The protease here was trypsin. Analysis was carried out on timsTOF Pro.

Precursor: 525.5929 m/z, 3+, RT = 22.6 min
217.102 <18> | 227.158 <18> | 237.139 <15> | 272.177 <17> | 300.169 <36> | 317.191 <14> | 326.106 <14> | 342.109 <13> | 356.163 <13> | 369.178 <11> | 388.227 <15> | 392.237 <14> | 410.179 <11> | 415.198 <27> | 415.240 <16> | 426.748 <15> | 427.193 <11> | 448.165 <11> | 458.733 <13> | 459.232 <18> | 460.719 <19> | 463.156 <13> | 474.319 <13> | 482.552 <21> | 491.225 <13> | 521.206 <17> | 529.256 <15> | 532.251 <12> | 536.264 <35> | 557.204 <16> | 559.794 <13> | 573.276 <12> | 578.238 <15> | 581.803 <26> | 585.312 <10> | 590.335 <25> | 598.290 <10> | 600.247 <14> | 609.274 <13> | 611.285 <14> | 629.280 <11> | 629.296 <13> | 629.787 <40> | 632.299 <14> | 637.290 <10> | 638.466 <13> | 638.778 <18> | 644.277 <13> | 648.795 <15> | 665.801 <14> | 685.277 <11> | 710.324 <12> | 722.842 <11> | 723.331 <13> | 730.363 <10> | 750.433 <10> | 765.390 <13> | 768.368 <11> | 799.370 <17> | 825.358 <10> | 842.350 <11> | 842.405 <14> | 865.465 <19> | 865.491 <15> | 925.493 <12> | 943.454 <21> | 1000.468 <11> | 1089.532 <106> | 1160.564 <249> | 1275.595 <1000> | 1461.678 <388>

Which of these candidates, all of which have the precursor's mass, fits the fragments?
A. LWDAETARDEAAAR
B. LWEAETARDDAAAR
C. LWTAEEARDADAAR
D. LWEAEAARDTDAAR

Select A (LWDAETARDEAAAR).

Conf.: 0.99
Marked peaks: a(2) = 272.177, b(2) = 300.169, y(3) = 317.191, y(4) = 388.227, b(3) = 415.198, y(10)-18^2 = 536.264, y(12)-18^2 = 629.296, b(11)^2 = 629.787, y(6) = 632.299, y(8)-17 = 842.405, b(8) = 943.454, y(10) = 1089.532, y(11) = 1160.564, y(12) = 1275.595, y(13) = 1461.678